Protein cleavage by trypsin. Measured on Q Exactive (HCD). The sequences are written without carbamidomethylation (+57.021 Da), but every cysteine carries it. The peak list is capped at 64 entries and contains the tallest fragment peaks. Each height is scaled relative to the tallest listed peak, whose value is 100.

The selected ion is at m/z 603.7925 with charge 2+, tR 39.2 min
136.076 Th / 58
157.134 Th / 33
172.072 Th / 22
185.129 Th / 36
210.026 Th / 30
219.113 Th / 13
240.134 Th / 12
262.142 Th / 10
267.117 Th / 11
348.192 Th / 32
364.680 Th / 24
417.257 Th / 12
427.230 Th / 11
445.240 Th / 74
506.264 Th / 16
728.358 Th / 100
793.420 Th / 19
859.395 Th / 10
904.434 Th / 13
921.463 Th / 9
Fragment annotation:
- 136.076: imm Y
- 157.134: a2
- 185.129: b2
- 348.192: b3
- 364.680: y8^2+
- 427.230: y5-H2O
- 445.240: y5
- 728.358: y8
- 859.395: b8
Top hit: AIYMPGEPGSGK - probable, 90%
PTMs: none; Elemental formula: C53H83N13O17S; Calculated monoisotopic mass: 1205.5751 Da; Mass error: -3.8 ppm; Intensity explained: 69%; Cleavages seen: 5 of 11; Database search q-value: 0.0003; Measured neutral mass: 1205.570 Da